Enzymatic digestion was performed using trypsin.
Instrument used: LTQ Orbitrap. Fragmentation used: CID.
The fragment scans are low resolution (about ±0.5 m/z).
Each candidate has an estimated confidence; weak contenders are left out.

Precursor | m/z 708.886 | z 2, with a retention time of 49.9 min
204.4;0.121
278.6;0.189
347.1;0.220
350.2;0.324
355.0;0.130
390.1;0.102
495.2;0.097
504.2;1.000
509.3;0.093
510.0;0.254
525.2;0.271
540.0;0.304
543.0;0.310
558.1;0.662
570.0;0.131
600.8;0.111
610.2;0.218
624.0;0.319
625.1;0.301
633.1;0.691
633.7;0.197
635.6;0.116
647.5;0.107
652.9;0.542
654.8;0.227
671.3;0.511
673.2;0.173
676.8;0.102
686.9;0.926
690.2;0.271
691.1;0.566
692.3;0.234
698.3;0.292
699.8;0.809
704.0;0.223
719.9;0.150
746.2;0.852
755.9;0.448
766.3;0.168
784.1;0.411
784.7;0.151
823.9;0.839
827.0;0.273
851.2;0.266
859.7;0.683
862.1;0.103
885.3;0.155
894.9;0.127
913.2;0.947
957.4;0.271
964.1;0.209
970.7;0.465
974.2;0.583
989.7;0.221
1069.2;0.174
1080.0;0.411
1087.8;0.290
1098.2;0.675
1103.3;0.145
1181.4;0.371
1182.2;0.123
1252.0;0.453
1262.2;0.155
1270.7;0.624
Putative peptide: TDLLEVLEGQTAK
ID confidence: very high
Runners-up: nothing close
Modifications: none; Molecular formula: C61H105N15O23; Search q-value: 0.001; Neutral mass: 1415.757 Da; Order not shown by the fragments: T1-D2, E5-V6, G9-Q10, T11-A12
Interpreted peaks:
- y5, 504.2
- y6, 633.1
- y7, 746.2
- y9, 974.2
- y11++, 600.8
- b6, 671.3
- b7, 784.1
- b8, 913.2
- b10, 1098.2
- b12, 1270.7
- y9-NH3, 957.4
- b7-H2O, 766.3
- precursor-H2O++, 699.8